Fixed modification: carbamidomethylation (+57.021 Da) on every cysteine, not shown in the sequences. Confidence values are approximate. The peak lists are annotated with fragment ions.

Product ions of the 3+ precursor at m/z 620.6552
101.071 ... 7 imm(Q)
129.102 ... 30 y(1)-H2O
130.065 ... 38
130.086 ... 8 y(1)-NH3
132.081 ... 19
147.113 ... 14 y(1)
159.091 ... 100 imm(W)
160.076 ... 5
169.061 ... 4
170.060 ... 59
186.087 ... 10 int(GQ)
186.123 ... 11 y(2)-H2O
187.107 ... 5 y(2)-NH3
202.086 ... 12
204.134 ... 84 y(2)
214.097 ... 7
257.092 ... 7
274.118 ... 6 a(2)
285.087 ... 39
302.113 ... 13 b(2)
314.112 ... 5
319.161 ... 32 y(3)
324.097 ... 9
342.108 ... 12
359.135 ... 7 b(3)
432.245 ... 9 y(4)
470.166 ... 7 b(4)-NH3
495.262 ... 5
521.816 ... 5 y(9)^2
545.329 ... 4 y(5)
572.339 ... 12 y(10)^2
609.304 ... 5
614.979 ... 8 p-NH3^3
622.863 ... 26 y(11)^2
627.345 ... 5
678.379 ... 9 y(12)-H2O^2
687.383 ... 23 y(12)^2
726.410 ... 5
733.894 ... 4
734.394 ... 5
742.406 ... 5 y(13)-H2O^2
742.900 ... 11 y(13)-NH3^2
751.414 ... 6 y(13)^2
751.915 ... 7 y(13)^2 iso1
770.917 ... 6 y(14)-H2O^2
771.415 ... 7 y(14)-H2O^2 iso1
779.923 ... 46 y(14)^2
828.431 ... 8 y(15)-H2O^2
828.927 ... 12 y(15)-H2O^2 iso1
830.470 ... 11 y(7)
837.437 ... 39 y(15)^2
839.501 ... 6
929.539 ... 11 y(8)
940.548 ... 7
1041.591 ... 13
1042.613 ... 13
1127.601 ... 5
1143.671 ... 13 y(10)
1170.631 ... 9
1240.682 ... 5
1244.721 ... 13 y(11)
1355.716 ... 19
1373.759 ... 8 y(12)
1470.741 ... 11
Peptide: WDGQETTLVRELIDGK
Probability: 99%
Modifications: none
Chemical formula: C81H130N22O28
Calculated monoisotopic mass: 1858.9425 Da
Mass error: +0.7 ppm
From protein: Fatty acid-binding protein, heart (FABP3, P05413)
Protein positions: 98-113
Protein's organism: Homo sapiens
Order not fixed by the main ion series: R10-E11

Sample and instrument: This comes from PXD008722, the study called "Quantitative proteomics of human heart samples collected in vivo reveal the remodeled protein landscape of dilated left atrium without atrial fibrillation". The sample is from Homo sapiens. The sample: material: right atrium biopsy; clinical group: mitral valve regurgitation; fraction: 4. Enzyme used for proteolysis: trypsin. Instrument and fragmentation method: Q Exactive, HCD.